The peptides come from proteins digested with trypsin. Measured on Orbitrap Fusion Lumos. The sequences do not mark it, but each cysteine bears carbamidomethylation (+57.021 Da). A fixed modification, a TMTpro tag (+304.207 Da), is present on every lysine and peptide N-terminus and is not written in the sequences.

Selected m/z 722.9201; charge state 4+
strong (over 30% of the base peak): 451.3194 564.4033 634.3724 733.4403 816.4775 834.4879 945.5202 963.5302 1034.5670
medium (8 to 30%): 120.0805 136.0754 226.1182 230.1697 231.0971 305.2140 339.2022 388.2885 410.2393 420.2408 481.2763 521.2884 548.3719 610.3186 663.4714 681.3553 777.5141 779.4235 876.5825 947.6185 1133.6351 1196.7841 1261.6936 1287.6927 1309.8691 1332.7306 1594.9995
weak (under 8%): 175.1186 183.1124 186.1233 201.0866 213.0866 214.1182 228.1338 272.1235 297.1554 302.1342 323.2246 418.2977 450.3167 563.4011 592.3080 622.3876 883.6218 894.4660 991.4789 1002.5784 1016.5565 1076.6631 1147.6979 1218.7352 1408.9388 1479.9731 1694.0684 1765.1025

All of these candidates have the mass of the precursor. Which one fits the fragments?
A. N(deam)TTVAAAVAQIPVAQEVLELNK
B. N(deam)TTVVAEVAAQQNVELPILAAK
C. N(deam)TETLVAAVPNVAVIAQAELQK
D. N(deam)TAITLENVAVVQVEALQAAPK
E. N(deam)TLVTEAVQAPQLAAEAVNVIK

Answer: E
Series b and y, matched ions: 3 for A, 4 for B, 5 for C, 6 for D and 19 for E.

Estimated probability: 0.99
Interpreted peaks: 186.1233 = int. VN-CO, 201.0866 = int. EA, 213.0866 = int. TE-H2O, 214.1182 = int. VN, 226.1182 = int. PQ, 228.1338 = int. VQ, 231.0971 = int. TE, 272.1235 = int. AAE, 297.1554 = int. QAP, 302.1342 = int. TEA, 305.2140 = cleaved tag, 339.2022 = int. PQL, 410.2393 = int. APQL, 420.2408 = b1+, 451.3194 = y1+, 481.2763 = int. PQLAA, 521.2884 = b2+, 564.4033 = y2+, 610.3186 = int. PQLAAE, 634.3724 = b3+, 663.4714 = y3+, 733.4403 = b4+, 777.5141 = y4+, 816.4775 = b5-H2O+, 834.4879 = b5+, 876.5825 = y5+, 945.5202 = b6-H2O+, 947.6185 = y6+, 963.5302 = b6+, 1016.5565 = b7-H2O+, 1034.5670 = b7+, 1076.6631 = y7+, 1133.6351 = b8+, 1147.6979 = y8+, 1218.7352 = y9+, 1261.6936 = b9+, 1332.7306 = b10+